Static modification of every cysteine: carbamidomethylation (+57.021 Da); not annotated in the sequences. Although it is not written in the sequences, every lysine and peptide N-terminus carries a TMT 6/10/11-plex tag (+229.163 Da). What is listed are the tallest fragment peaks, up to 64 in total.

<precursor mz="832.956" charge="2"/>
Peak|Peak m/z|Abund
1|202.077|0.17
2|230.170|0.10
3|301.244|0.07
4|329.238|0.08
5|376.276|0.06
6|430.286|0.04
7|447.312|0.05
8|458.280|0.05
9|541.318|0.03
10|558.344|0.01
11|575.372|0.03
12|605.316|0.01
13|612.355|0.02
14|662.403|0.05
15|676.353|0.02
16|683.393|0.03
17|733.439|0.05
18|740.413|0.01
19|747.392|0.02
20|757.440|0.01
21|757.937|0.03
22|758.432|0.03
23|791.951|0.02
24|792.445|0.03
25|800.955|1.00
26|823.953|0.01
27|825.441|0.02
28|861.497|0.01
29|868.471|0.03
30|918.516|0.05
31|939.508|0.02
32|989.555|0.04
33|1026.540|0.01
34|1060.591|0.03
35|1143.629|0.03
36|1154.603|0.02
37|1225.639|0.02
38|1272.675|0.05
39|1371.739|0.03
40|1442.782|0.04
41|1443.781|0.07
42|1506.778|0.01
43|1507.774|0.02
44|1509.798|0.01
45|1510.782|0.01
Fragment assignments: y1+ (376.276); y2+ (447.312); y3+ (575.372); y4+ (662.403); y5+ (733.439); y6+ (861.497); y7+ (918.516); y8+ (989.555); y9+ (1060.591); b1+ (329.238); b2+ (458.280); b3+ (605.316); b4+ (676.353); b5+ (747.392); y3-NH3+ (558.344); y10-CH4SO+ (1143.629); y11-CH4SO+ (1272.675); b3-CH4SO+ (541.318); b4-CH4SO+ (612.355); b5-CH4SO+ (683.393); b6-CH4SO+ (740.413); b7-CH4SO+ (868.471); b8-CH4SO+ (939.508); b9-CH4SO+ (1026.540); b10-CH4SO+ (1154.603); b11-CH4SO+ (1225.639); a1+ (301.244); a2+ (430.286); p-CH4SO++ (800.955); p-H2O++ (823.953); cleaved tag (230.170)
Proposed sequence: VEM[Oxidation]AAGQASQAK
Confidence: 99%
Chemical formula: C64[13C]8H123N17[15N]2O23S
Bonds covered: 11 of 11
Precursor neutral mass: 1663.897 Da
Order taken from the database: none

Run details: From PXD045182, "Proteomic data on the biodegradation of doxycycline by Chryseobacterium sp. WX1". Material from Chryseobacterium sp. P567 was analysed. Conditions of this sample: strain: WX1; material: cells; time: 24 h; medium: doxycycline degradation medium. Proteins were cut into peptides with trypsin. Mass spectrometer: Orbitrap Exploris 480. Fragmentation method: HCD.